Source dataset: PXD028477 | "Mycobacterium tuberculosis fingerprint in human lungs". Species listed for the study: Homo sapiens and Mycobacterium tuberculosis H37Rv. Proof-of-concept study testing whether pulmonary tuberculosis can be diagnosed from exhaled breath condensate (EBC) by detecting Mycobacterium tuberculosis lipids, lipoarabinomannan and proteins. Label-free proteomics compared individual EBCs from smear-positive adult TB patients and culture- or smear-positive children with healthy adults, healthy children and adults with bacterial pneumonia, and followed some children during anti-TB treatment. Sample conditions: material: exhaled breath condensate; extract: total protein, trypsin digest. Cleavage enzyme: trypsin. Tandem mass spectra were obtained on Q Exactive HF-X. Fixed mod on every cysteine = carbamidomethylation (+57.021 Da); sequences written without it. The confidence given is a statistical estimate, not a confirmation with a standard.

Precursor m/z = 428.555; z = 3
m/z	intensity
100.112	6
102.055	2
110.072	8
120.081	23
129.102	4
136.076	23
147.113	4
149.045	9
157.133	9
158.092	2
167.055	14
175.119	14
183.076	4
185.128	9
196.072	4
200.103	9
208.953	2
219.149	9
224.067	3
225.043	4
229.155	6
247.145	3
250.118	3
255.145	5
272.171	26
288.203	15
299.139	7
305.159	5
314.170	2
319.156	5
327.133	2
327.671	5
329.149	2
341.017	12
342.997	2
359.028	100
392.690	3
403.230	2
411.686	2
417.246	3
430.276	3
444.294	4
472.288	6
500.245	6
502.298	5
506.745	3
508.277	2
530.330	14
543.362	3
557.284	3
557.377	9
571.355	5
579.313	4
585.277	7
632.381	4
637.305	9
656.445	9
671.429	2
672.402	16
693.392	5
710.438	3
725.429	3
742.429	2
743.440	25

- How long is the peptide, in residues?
  10 residues long.

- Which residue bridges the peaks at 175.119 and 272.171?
  Subtraction gives 97.052, which matches the residue mass of proline (P) (97.053).

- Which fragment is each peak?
  175.119 -> y1; 272.171 -> y2; 500.245 -> b4; 637.305 -> b5; 319.156 -> b5²⁺; 392.690 -> b6²⁺; 506.745 -> b8²⁺; 158.092 -> y1-NH3; 255.145 -> y2-NH3; 110.072 -> imm H; 120.081 -> imm F

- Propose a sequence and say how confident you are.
  DRLDHFLDPR, confident

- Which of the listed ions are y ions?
  y1 and y2.

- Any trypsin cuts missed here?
  1, namely after R2.

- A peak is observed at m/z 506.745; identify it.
  m/z 506.745 represents b8²⁺, namely the first 8 residues (DRLDHFLD), charge 2+.